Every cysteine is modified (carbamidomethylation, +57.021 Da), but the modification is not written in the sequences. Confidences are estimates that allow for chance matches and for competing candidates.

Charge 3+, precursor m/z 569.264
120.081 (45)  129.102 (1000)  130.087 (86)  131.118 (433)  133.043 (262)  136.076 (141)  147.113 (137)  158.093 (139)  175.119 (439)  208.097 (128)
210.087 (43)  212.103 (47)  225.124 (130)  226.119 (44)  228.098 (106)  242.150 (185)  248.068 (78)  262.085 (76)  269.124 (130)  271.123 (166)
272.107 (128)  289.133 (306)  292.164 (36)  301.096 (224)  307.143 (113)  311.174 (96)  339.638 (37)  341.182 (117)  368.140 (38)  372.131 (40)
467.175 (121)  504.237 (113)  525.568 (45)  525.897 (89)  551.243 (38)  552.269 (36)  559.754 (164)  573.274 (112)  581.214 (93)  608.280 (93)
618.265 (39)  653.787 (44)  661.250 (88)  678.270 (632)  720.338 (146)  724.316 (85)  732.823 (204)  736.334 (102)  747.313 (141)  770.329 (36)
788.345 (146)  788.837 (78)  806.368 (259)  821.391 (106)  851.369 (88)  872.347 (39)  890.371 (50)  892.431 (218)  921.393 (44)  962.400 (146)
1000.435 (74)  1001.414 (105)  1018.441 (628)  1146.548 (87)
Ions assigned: 147.113 -> y_1 +K | 307.143 -> y_2 +C | 467.175 -> y_3 +C | 581.214 -> y_4 +N | 678.270 -> y_5 +P | 339.638 -> y_5 2+ | 806.368 -> y_6 +K | 921.393 -> y_7 +D | 1018.441 -> y_8 +P | 1146.548 -> y_9 +K | 653.787 -> y_10 2+ +C | 732.823 -> y_12 2+ +GT | 242.150 -> b_2 +LQ | 129.102 -> y_1-H2O | 130.087 -> y_1-NH3 | 289.133 -> y_2-H2O | 661.250 -> y_5-NH3 | 1000.435 -> y_8-H2O | 1001.414 -> y_8-NH3 | 724.316 -> y_12-NH3 2+ | 788.345 -> y_13-NH3 2+ | 225.124 -> b_2-NH3 | 341.182 -> int(KPD) | 372.131 -> int(PNC) | 133.043 -> imm. C(cam)
Peptide: LQGTCKPDKPNCCK
Match probability: 0.99
PTMs: only the fixed ones | Molecular formula: C68H116N22O23S3 | Calculated mass: 1704.7746 Da | Matched intensity: 53% | Cleavages seen: 11 of 13 | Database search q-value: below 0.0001 | Protein's organism: Mus musculus | Measured neutral mass: 1704.770 Da | Order not fixed by the main ion series: L1-Q2, G3-T4

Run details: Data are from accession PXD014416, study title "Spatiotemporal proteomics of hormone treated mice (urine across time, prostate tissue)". Sample species: Mus musculus. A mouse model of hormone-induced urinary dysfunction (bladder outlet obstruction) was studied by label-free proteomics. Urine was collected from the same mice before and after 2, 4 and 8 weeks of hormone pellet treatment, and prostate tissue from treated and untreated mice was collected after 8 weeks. Experimental condition: material: prostate; treatment: untreated; time: 8 weeks. The proteins had been digested by trypsin. Acquired on Q Exactive with HCD.